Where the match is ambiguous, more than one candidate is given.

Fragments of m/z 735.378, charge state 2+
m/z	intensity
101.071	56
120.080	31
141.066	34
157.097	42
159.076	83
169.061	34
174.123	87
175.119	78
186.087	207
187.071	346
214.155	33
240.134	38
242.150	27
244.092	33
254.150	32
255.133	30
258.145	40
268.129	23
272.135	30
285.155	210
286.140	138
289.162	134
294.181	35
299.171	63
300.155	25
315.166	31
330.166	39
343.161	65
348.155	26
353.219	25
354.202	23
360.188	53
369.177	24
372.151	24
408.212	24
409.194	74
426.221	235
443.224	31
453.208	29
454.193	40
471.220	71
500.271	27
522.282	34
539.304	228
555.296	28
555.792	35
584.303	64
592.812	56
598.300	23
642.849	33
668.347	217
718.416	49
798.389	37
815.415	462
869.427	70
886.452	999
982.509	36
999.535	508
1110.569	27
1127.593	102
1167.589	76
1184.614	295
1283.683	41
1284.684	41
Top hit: GEVGQIAFEIHNR
Confidence: 0.99
Chemical formula: C64H100N20O20; Calculated monoisotopic mass: 1468.7423 Da; Bonds covered: 11 of 12
Annotated peaks:
101.071	56	imm. Q
120.080	31	imm. F
141.066	34	?
157.097	42	internal VG
159.076	83	a2
169.061	34	b2-H2O
174.123	87	?
175.119	78	y1
186.087	207	internal GQ
187.071	346	b2
214.155	33	internal QI-CO
240.134	38	?
242.150	27	internal QI
244.092	33	?
254.150	32	?
255.133	30	?
258.145	40	a3
268.129	23	b3-H2O
272.135	30	y2-NH3
285.155	210	internal VGQ
286.140	138	b3
289.162	134	y2
294.181	35	?
299.171	63	internal GQI
300.155	25	?
315.166	31	a4
330.166	39	?
343.161	65	b4
348.155	26	internal AFE
353.219	25	?
354.202	23	?
360.188	53	?
369.177	24	?
372.151	24	?
408.212	24	y6^2+
409.194	74	y3-NH3
426.221	235	y3
443.224	31	a5
453.208	29	b5-H2O
454.193	40	b5-NH3
471.220	71	b5
500.271	27	y8^2+
522.282	34	y4-NH3
539.304	228	y4
555.296	28	y9-H2O^2+
555.792	35	y9-NH3^2+
584.303	64	b6
592.812	56	y10^2+
598.300	23	?
642.849	33	?
668.347	217	y5
718.416	49	?
798.389	37	y6-NH3
815.415	462	y6
869.427	70	y7-NH3
886.452	999	y7
982.509	36	y8-NH3
999.535	508	y8
1110.569	27	y9-NH3
1127.593	102	y9
1167.589	76	y10-NH3
1184.614	295	y10
1283.683	41	y11
1284.684	41	y11 isotope

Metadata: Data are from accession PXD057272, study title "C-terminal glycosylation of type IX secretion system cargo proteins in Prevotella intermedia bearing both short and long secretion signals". Taxonomy: Prevotella intermedia ATCC 25611 = DSM 20706. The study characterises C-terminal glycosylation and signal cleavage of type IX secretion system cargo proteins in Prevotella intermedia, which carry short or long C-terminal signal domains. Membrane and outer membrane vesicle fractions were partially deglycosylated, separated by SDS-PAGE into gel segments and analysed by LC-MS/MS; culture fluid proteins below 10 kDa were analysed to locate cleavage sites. Experimental condition: strain: ATCC 25611; medium: brain-heart infusion and tryptic soy broth with hemin, vitamin K and cysteine; time: 24 h growth. Proteolysis was carried out with trypsin. Spectra from Orbitrap Fusion Lumos.